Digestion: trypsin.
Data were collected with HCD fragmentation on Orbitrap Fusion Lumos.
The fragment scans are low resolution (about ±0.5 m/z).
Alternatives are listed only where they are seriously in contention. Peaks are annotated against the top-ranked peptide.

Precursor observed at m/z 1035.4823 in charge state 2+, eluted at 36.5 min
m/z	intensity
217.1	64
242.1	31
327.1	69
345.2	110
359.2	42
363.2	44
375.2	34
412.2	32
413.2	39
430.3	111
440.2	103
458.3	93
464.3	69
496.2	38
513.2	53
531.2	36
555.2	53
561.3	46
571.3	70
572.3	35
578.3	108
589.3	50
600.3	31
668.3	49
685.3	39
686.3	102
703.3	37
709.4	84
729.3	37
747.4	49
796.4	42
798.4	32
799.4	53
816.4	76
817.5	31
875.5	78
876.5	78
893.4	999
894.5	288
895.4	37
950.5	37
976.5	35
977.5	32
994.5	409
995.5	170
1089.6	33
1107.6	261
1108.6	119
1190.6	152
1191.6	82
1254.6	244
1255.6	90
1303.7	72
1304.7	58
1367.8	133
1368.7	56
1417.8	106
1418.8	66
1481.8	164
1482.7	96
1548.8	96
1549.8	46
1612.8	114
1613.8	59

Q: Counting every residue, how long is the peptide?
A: Residue count: 19.

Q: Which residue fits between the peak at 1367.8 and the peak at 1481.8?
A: The spacing of 114.0 matches asparagine (N), whose residue mass is 114.0.

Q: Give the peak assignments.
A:
363.2: y3
464.3: y4
578.3: y5
709.4: y6
796.4: y7
893.4: y8
994.5: y9
1107.6: y10
1254.6: y11
1367.8: y12
1481.8: y13
1612.8: y14
217.1: b2
345.2: b4
458.3: b5
589.3: b6
703.3: b7
816.4: b8
875.5: y8-H2O
876.5: y8-NH3
976.5: y9-H2O
1089.6: y10-H2O
327.1: b4-H2O
440.2: b5-H2O
571.3: b6-H2O
685.3: b7-H2O
686.3: b7-NH3
798.4: b8-H2O
799.4: b8-NH3
430.3: a5
817.5: b8 iso1
894.5: y8 iso1
995.5: y9 iso1
1108.6: y10 iso1
1255.6: y11 iso1
1368.7: y12 iso1
1482.7: y13 iso1
1613.8: y14 iso1

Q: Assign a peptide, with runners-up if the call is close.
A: SEAGLMNLM[Oxidation]LTPSMNTSEK
Match confidence: 0.99

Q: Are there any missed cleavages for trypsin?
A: None.